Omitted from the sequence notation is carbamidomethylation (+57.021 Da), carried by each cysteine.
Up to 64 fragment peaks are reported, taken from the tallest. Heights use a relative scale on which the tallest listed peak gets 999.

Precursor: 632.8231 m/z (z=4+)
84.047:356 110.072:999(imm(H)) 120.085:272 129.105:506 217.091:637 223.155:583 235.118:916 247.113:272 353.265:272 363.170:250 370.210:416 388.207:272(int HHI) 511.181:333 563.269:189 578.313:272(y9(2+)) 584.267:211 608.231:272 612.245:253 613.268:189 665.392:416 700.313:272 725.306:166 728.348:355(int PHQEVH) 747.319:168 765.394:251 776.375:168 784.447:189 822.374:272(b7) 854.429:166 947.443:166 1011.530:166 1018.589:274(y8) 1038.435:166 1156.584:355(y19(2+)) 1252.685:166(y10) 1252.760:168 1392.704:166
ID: TDEEHPLGIFHPHQEVHHIKK
Certainty: probable, 90%
Mods: none | Theoretical neutral mass: 2527.2720 Da | Matched intensity: 26% | Cleavages seen: 5 of 20 | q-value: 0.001 | Protein match: Galactose-1-phosphate uridylyltransferase (galT, P39575) | Location: 379-399 | Species: Bacillus subtilis

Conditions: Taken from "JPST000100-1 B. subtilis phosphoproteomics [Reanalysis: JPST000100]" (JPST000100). The sample derives from Bacillus subtilis. Conditions of this sample: extract: phosphopeptide enrichment. Digest: trypsin. Recorded on TripleTOF 5600.